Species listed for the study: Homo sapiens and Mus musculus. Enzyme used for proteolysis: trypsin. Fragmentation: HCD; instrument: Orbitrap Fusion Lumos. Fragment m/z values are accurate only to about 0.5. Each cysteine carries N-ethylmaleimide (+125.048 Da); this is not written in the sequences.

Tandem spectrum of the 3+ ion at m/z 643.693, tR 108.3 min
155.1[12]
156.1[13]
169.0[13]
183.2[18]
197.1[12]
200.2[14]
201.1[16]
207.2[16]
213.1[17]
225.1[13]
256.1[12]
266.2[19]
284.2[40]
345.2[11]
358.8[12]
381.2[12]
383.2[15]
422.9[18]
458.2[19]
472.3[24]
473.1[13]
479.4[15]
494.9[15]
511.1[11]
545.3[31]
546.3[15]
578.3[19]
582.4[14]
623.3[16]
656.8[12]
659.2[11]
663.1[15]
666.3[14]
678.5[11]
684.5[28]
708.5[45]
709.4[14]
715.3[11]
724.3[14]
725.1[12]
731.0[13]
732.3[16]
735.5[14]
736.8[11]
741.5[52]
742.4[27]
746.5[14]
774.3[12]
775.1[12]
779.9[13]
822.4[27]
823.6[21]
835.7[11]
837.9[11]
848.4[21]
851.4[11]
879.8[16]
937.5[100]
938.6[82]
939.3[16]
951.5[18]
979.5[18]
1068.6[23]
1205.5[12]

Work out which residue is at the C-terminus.
R, arginine.

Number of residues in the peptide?
17 residues long.

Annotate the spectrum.
y3++ +ILR	201.1
y4 +A	472.3
y6 +PD	684.5
y7 +G	741.5
y9 +PV	937.5
y10 +M	1068.6
y14++	774.3
b1 +(ac)-L	156.1
b2 +Q	284.2
b3 +V	383.2
b9++	545.3
b11++ +VG	623.3
b2-H2O	266.2
a2	256.1
y7 isotope	742.4

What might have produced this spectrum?
  (ac)-LQVVLEHMPVGPDAILR: 0.90

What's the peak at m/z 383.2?
You are looking at b3 at m/z 383.2, which corresponds to the first 3 residues (LQV), charge 1+.

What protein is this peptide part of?
Large proline-rich protein BAG6 (BAG6, P46379, Homo sapiens), residues 922 to 938; number of other genes with the same peptide: 1.

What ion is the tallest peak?
The peak at m/z 937.5 is assigned to y9, which represents the last 9 residues (PVGPDAILR), charge 1+.

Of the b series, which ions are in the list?
b1, b2, b3, b9 and b11.